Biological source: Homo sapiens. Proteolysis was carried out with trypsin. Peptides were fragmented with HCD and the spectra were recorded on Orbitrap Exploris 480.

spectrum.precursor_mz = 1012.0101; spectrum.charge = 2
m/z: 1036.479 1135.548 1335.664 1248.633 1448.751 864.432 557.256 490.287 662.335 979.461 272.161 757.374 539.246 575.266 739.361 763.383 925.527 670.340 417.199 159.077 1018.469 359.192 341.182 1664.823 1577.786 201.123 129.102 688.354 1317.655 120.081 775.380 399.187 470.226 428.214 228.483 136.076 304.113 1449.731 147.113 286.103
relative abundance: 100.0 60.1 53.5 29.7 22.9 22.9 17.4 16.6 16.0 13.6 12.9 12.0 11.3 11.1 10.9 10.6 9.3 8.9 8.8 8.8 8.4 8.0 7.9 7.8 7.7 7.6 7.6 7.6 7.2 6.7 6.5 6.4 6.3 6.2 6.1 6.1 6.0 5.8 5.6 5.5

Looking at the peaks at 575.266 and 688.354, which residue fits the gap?
The residue mass of leucine or isoleucine (L/I) is 113.084, which matches the gap of 113.088.

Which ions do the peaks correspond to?
| m/z | ion |
|---|---|
| 147.113 | y1 +K |
| 490.287 | y4 +TLE |
| 662.335 | y6 +GD |
| 763.383 | y7 +T |
| 864.432 | y8 +T |
| 979.461 | y9 +D |
| 1036.479 | y10 +G |
| 1135.548 | y11 +V |
| 1248.633 | y12 +L |
| 1335.664 | y13 +S |
| 1448.751 | y14 +L |
| 1577.786 | y15 +E |
| 1664.823 | y16 +S |
| 159.077 | b2 +SA |
| 272.161 | b3 +L |
| 359.192 | b4 +S |
| 575.266 | b6 +SE |
| 688.354 | b7 +L |
| 775.380 | b8 +S |
| 129.102 | y1-H2O |
| 1018.469 | y10-H2O |
| 1317.655 | y13-H2O |
| 341.182 | b4-H2O |
| 428.214 | b5-H2O |
| 557.256 | b6-H2O |
| 670.340 | b7-H2O |
| 757.374 | b8-H2O |
| 201.123 | internal LS |
| 286.103 | internal SSE-H2O |
| 304.113 | internal SSE |
| 417.199 | internal LSSE |

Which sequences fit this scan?
#1 SALSSELSLVGDTTGDTLEK (prob. 99%)

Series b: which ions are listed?
b2, b3, b4, b6, b7 and b8.

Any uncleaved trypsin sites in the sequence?
No missed sites.

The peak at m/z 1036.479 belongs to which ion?
Ion: y10. m/z: 1036.479. Corresponds to the last 10 residues (GDTTGDTLEK), charge 1+.